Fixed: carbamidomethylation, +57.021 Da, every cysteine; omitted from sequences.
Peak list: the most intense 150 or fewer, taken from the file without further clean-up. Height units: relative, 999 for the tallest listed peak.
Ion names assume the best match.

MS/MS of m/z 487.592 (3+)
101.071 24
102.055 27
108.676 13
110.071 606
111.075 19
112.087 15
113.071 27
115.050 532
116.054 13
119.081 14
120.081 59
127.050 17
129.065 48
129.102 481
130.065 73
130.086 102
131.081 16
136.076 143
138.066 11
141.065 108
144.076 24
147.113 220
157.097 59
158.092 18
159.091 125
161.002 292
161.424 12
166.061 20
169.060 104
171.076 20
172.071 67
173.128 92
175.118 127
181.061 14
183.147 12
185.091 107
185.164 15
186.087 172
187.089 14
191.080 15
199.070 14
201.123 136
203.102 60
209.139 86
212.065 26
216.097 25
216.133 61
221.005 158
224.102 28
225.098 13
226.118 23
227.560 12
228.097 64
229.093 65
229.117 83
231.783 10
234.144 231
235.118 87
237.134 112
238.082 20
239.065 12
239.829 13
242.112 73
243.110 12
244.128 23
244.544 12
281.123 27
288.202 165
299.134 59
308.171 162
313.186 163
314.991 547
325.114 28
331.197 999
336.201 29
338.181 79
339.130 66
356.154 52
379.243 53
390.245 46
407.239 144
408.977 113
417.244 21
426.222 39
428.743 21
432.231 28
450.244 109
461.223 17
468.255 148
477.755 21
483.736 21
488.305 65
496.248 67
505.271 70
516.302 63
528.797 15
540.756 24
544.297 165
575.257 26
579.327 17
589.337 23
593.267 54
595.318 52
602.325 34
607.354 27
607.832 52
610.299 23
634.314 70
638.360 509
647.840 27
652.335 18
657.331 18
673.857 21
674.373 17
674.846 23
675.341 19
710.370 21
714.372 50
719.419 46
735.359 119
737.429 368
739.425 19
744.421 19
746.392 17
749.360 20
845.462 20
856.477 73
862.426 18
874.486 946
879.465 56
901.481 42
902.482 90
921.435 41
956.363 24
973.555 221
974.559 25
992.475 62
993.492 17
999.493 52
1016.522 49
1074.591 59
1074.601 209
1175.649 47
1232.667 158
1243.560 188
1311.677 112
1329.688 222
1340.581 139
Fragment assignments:
y1 +K 147.113
y2 +S 234.144
y3 +P 331.197
y4 +H 468.255
y6 +GI 638.360
y7 +V 737.429
y8 +H 874.486
y9 +V 973.555
y10 +T 1074.601
y11 +T 1175.649
y12 +G 1232.667
y13²⁺ +N 673.857
b1 +(carb)-A 115.050
b2 +N 229.093
y1-H2O 129.102
y1-NH3 130.086
y2-H2O 216.133
y3-H2O 313.186
y3-H2O²⁺ 157.097
y4-H2O 450.244
y4-NH3²⁺ 226.118
y7-H2O 719.419
y8-H2O 856.477
y8-H2O²⁺ 428.743
y10-H2O²⁺ 528.797
y11-H2O²⁺ 579.327
y12-H2O²⁺ 607.832
y13-NH3 1329.688
b2-NH3 212.065
NG-CO internal 144.076
NG internal 172.071
TV-CO internal 173.128
PS internal 185.091
TV internal 201.123
TT internal 203.102
VH-CO internal 209.139
HP internal 235.118
VH internal 237.134
GIH internal 308.171
VHV internal 336.201
TVH internal 338.181
HVGI internal 407.239
imm H 110.071
imm H iso1 111.075
b1 iso1 116.054
y9 iso1 974.559
Assignment: (carb)-ANGTTVHVGIHPSK
Confidence in the match: very likely
Other candidates: none found
PTMs: carbamylation on the N-terminus
Calculated mass: 1459.7532 Da
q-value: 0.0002
Precursor neutral mass: 1459.754 Da

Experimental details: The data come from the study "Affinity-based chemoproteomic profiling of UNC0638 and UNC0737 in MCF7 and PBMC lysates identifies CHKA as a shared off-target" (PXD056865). The sample originates from Homo sapiens. Sample conditions: strain: peripheral blood mononuclear cells; material: whole cell lysate; extract: affinity pull-down on immobilised UNC0965 (biotinylated UNC0638). The protease used was trypsin. MS/MS acquired on Q Exactive. Fragment peaks have been charge-reduced to 1+ wherever their charge could be determined.